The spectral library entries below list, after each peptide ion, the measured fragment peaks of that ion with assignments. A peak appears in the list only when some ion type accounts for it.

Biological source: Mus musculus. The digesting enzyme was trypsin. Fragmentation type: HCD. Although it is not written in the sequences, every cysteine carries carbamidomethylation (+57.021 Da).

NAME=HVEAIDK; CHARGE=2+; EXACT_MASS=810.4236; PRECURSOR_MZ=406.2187
Product m/z,norm. int.,annotation
84.081,28.4,immonium K-NH3
86.097,21.7,immonium L/I
110.072,100.0,immonium H
129.103,37.3,y1-H2O
130.087,21.1,y1-NH3
147.113,24.3,y1
209.140,20.9,a2
237.136,15.7,b2
262.141,13.8,y2
437.216,10.6,b4
//
Assignment confidence: 95%

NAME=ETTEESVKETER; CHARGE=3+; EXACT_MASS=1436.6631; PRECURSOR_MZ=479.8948
Product m/z,norm. int.,annotation
102.055,30.8,a1
175.119,84.9,y1
203.103,55.2,a2
213.087,41.5,b2-H2O
231.097,60.7,b2
331.676,39.4,y5^2
405.209,39.3,y3
424.727,59.9,y7^2
489.247,72.9,y8^2
534.250,65.5,y4
544.764,68.1,y9-H2O^2
553.770,82.6,y9^2
604.295,100.0,y10^2
662.343,66.9,y5
848.448,33.6,y7
//
Assignment confidence: 99%

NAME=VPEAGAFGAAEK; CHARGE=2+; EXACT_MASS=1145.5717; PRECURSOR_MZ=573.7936
Product m/z,norm. int.,annotation
84.045,23.6,immonium E-H2O
84.081,43.2,immonium K-NH3
102.056,26.7,immonium E
120.081,72.7,immonium F
129.102,100.0,y1-H2O
130.087,30.3,y1-NH3
147.113,67.5,y1
169.134,26.0,a2
197.128,33.0,b2
298.141,25.9,int PEA
475.248,19.8,y5
524.259,91.2,y11^2
622.317,21.5,y6
750.376,29.6,y8
821.412,47.3,y9
//
Assignment confidence: 99%

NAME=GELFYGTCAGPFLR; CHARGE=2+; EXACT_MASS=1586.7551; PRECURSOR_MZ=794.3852
Product m/z,norm. int.,annotation
120.081,100.0,immonium F
136.076,70.6,immonium Y
175.119,49.1,y1
187.071,37.9,b2
233.165,27.3,int LF-CO
261.160,21.0,int LF
300.155,62.4,b3
532.322,21.0,y4
589.343,20.7,y5
785.881,22.0,precursor-NH3^2
820.407,24.3,y7
921.450,23.1,y8
978.481,96.3,y9
1141.536,58.5,y10
1288.603,26.0,y11
//
Assignment confidence: 99%